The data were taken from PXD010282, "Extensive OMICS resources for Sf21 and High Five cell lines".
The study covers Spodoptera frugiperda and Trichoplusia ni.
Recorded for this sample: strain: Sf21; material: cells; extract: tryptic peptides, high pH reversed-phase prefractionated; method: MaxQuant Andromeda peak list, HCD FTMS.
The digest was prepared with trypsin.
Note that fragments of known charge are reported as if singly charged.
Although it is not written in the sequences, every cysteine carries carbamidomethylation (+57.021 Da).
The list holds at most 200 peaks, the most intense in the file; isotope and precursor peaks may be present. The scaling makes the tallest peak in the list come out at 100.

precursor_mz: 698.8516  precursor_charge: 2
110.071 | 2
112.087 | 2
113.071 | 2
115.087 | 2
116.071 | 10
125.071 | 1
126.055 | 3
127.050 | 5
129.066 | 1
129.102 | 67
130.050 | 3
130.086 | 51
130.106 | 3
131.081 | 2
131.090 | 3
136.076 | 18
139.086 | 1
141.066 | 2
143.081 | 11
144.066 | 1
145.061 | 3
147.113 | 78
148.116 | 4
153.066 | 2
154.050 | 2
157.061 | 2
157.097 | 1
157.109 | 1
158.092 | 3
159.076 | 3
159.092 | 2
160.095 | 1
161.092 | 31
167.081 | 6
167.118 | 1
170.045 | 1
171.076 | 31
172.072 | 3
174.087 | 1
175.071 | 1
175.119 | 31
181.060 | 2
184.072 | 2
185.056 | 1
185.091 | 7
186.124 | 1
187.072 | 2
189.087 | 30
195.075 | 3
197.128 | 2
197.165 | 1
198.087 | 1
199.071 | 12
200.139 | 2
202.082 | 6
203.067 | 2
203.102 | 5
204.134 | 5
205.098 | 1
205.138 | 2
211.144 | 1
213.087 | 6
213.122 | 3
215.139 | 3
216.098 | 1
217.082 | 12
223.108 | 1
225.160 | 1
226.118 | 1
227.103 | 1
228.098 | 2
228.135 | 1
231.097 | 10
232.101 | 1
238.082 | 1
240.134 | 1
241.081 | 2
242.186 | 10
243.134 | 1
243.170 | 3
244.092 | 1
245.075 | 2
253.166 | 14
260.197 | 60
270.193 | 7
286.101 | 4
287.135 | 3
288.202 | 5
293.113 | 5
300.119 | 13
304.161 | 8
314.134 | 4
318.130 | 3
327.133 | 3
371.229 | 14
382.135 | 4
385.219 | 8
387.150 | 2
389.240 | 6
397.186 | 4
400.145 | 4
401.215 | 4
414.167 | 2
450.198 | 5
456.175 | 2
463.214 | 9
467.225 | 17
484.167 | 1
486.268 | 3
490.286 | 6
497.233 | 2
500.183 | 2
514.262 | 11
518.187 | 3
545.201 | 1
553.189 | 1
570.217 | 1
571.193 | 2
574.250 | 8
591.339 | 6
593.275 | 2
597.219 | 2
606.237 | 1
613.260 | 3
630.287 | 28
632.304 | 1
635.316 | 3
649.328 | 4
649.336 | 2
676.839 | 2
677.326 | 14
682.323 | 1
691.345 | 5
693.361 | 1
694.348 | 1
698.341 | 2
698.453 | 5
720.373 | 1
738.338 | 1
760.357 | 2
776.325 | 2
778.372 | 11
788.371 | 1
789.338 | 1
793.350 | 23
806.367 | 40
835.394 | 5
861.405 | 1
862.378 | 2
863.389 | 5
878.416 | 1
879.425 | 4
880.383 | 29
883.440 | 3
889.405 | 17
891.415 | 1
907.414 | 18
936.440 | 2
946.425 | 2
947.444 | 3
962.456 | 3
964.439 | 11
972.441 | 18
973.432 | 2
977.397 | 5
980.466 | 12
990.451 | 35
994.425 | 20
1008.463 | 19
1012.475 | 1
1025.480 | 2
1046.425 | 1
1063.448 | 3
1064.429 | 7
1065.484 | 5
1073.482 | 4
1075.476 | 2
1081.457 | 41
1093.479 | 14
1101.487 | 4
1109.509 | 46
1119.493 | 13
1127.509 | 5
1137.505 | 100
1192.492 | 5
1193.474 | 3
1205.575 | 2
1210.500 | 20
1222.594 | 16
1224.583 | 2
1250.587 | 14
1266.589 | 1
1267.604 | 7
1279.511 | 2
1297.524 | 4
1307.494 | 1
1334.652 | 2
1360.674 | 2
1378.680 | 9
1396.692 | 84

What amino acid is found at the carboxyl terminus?
Lysine, i.e. K.

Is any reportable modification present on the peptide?
No, there is none to report.

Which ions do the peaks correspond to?
147.113 y1 +K | 260.197 y2 +L | 389.240 y3 +E | 490.286 y4 +T | 591.339 y5 +T | 720.373 y6 +E | 883.440 y7 +Y | 1012.475 y8 +E | 1127.509 y9 +D | 270.193 b2 +LR | 385.219 b3 +D | 514.262 b4 +E | 677.326 b5 +Y | 806.367 b6 +E | 907.414 b7 +T | 1008.463 b8 +T | 1137.505 b9 +E | 1250.587 b10 +L | 129.102 y1-H2O | 130.086 y1-NH3 | 242.186 y2-H2O | 243.170 y2-NH3 | 371.229 y3-H2O | 1266.589 y10-NH3 | 253.166 b2-NH3 | 497.233 b4-NH3 | 789.338 b6-NH3 | 889.405 b7-H2O | 990.451 b8-H2O | 1119.493 b9-H2O | 486.268 a4 | 649.328 a5 | 778.372 a6 | 879.425 a7 | 980.466 a8 | 1109.509 a9 | 1222.594 a10 | 1396.692 p | 185.091 int(TT-H2O) | 203.102 int(TT) | 213.087 int(ET-H2O) | 215.139 int(EL-CO) | 217.082 int(DE-CO) | 231.097 int(ET) | 243.134 int(EL) | 245.075 int(DE) | 293.113 int(EY) | 112.087 imm. R-NH3 | 136.076 imm. Y | 130.106 y1-H2O 13C | 131.090 y1-NH3 13C | 148.116 y1 13C | 232.101 int(ET) 13C

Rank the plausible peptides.
LRDEYETTELK, 99%